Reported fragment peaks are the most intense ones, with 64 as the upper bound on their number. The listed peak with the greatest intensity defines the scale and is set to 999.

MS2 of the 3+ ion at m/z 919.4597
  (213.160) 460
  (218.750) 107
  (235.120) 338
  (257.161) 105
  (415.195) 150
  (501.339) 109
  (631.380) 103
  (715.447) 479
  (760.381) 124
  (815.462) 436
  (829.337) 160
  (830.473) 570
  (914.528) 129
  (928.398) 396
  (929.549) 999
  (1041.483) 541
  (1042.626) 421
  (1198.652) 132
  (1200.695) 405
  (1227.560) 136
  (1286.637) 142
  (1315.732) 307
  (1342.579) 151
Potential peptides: {"PHSPYSC(cam)VLWDVDGTIVDASVGILR": 0.99}
Mods: carbamidomethylation on C7
Molecular formula: C123H190N32O38S
Calculated mass: 2755.3640 Da
Precursor mass error: -2.4 ppm
Intensity explained: 80%
Bonds covered: 12 of 24
Observed mass: 2755.357 Da
Peaks accounted for: 715.447 y7; 830.473 y8; 929.549 y9; 1042.626 y10; 1200.695 y12; 1315.732 y13; 235.120 b2; 829.337 b7; 928.398 b8; 1041.483 b9; 1227.560 b10; 1342.579 b11; 213.160 internal VL; 415.195 internal LWD

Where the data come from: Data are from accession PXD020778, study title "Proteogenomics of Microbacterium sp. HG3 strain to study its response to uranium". The sample was taken from Microbacterium sp. The digestion used trypsin. The experiment used Q Exactive HF as its mass spectrometer.